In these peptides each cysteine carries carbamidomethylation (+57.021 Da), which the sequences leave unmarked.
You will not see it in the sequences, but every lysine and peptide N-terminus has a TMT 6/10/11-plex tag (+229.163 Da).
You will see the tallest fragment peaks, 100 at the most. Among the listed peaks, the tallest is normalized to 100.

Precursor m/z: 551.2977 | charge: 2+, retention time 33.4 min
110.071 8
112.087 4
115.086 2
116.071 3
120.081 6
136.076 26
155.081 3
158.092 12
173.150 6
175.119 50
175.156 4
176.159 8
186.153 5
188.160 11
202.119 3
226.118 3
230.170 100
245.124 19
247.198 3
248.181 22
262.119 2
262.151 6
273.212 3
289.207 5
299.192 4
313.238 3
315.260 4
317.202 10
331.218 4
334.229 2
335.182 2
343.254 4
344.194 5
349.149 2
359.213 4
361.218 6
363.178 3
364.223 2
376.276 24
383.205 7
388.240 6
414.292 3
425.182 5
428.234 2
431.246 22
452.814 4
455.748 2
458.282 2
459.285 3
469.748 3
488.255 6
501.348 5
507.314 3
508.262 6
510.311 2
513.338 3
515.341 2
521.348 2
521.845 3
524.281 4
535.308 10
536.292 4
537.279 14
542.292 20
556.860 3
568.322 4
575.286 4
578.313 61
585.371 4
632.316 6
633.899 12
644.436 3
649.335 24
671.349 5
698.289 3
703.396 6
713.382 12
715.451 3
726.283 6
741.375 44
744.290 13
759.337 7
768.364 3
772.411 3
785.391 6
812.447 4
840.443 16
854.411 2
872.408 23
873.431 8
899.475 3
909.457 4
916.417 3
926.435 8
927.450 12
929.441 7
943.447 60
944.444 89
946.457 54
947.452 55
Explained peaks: y1 +R 175.119, y2 +S 262.151, y3 +V 361.218, y4 +Y 524.281, y5 +F 671.349, y6 +N 785.391, b1 +S 317.202, b2 +N 431.246, b3 +F 578.313, b4 +Y 741.375, b5 +V 840.443, y1-NH3 158.092, y2-NH3 245.124, y3-NH3 344.194, y6-NH3 768.364, b6-H2O 909.457, a1 289.207, a4 713.382, a5 812.447, parent-H2O 2+ 542.292, int NFY 425.182, imm(R-NH3) 112.087, imm(F) 120.081, imm(Y) 136.076, cleaved tag 230.170
Peptide call: SNFYVSR - 0.99
Modified residues: only the fixed ones
Elemental formula: C47[13C]4H77N12[15N]O14
Mass error: -0.8 ppm
Explained intensity: 41%
Cleavages seen: 6 of 6
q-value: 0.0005
Cleavage: one end was not made by the enzyme
Residues whose order the peaks leave open: none

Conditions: Organisms in this study: Homo sapiens and Mus musculus. Conditions of this sample: method: TMT isobaric labelling, high pH reversed-phase fractionation, nanoLC-MS/MS DDA; fraction: fraction 11. Proteins were digested with trypsin. Tandem mass spectra were obtained by HCD.